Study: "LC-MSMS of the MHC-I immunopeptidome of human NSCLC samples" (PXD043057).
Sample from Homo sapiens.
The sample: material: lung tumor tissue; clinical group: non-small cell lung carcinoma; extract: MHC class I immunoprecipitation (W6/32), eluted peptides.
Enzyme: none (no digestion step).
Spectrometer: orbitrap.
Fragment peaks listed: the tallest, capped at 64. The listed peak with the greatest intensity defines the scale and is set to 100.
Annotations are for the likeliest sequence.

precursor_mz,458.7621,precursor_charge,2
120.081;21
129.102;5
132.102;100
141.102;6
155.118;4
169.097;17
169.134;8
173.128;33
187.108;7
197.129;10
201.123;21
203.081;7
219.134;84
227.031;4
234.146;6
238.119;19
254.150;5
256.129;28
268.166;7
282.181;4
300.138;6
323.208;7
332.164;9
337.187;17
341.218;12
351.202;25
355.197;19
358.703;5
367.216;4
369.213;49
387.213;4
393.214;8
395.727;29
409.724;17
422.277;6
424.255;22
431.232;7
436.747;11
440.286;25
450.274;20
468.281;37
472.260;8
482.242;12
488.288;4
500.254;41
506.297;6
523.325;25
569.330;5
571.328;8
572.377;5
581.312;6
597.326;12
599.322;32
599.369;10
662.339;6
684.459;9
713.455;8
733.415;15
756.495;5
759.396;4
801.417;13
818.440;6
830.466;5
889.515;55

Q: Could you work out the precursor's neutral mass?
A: 915.510 Da, i.e. (m/z − 1.00728) × 2.

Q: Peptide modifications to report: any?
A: Negative.

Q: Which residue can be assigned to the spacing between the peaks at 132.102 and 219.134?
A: The residue mass of serine (S) is 87.032, which matches the gap of 87.032.

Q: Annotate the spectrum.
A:
m/z 132.102: y1 +L
m/z 219.134: y2 +S
m/z 197.129: b2 +VP
m/z 268.166: b3 +A
m/z 355.197: b4 +S
m/z 468.281: b5 +L
m/z 599.322: b6 +M
m/z 201.123: y2-18
m/z 431.232: y4-18
m/z 337.187: b4-18
m/z 450.274: b5-18
m/z 581.312: b6-18
m/z 169.134: a2
m/z 440.286: a5
m/z 571.328: a6
m/z 238.119: int(PAS-18)
m/z 256.129: int(PAS)
m/z 332.164: int(SLM)
m/z 369.213: int(PASL)
m/z 500.254: int(PASLM)

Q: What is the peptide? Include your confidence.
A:
1. VPASLMVSL: 0.99

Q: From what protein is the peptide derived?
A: B-cell antigen receptor complex-associated protein alpha chain (CD79A, P11912), residues 38 to 46.

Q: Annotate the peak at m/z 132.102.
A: Peak at m/z 132.102, assigned y1: the last residue (L), charge 1+.

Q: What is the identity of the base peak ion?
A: Ion: y1. m/z: 132.102. Corresponds to the last residue (L), charge 1+.

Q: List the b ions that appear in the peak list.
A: b2, b3, b4, b5 and b6.